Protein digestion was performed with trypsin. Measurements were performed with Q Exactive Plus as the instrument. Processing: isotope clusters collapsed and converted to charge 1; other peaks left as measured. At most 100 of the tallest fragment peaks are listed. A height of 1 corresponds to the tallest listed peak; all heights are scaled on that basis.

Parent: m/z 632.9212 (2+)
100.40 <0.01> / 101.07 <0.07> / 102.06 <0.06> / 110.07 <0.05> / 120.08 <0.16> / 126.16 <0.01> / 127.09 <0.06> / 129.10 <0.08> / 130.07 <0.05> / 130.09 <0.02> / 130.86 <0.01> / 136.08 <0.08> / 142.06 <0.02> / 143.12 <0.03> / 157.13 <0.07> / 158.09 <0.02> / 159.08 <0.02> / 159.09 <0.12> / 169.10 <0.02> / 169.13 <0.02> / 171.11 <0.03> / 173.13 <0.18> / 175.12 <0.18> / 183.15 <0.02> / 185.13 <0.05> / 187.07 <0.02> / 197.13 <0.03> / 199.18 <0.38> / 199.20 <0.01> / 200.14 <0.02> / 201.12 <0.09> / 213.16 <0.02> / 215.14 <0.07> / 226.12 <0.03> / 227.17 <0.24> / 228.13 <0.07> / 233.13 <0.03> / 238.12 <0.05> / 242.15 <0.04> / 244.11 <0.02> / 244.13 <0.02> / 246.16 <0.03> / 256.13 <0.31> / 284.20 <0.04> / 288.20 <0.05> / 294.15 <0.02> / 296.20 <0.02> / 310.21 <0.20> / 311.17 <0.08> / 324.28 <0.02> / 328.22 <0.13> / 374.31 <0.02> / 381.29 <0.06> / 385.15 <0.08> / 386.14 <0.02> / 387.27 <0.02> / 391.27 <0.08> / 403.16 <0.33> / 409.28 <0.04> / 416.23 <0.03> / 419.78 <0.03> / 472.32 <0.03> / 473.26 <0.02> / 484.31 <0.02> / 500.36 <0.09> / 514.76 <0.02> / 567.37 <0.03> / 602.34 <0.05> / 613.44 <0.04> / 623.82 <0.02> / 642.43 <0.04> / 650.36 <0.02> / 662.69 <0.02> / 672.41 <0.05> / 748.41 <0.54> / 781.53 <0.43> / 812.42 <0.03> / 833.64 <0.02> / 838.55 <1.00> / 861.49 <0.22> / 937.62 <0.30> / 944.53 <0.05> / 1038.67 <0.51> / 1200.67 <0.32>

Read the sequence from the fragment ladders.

The neutral mass is 1263.828 Da for the 2+ precursor at m/z 632.9212.

Beginning at water plus a proton (19.018), read the y ions from the C-terminus:
y1 175.12: +156.10 = R
y2 288.20: +113.08 = L/I
y3 387.27: +99.07 = V
y4 500.36: +113.09 = L/I
y5 613.44: +113.08 = L/I
y7 781.53: +168.09 = maybe A + P; order not shown
y8 838.55: +57.02 = G
y9 937.62: +99.07 = V
y10 1038.67: +101.05 = T
From the last y ion up to MH+: 226.17 = tentatively L/I + L/I

b-ion series, N-terminus onward, starting at 1.007 (a proton):
b2 227.17: +226.16 = tentatively L/I + L/I
b3 328.22: +101.05 = T
b(n) 484.31: +156.09 = maybe R, or G + V; order not shown

So far the sequence reads (226.16 Da)TVG(168.09 Da)LLVLR, with masses in place of the unread parts. Leu and Ile weigh the same, so both are written L.

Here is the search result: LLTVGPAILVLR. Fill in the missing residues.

The gap of 226.16 is LL, calculated 226.168.
The gap of 168.09 is PA, calculated 168.090.
Its calculated mass is 1263.828 Da, and the precursor gives 1263.828.

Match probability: 99%
What each peak is:
175.12,y1
288.20,y2
387.27,y3
500.36,y4
613.44,y5
781.53,y7
391.27,y7^2
838.55,y8
419.78,y8^2
937.62,y9
1038.67,y10
227.17,b2
328.22,b3
484.31,b5
158.09,y1-17
567.37,y11-18^2
310.21,b3-18
409.28,b4-18
199.18,a2
157.13,int(AI-28)
169.10,int(PA)
173.13,int(TV-28)
185.13,int(AI)
197.13,int(LT-18)
201.12,int(TV)
213.16,int(LV)
215.14,int(LT)
226.12,int(GPA)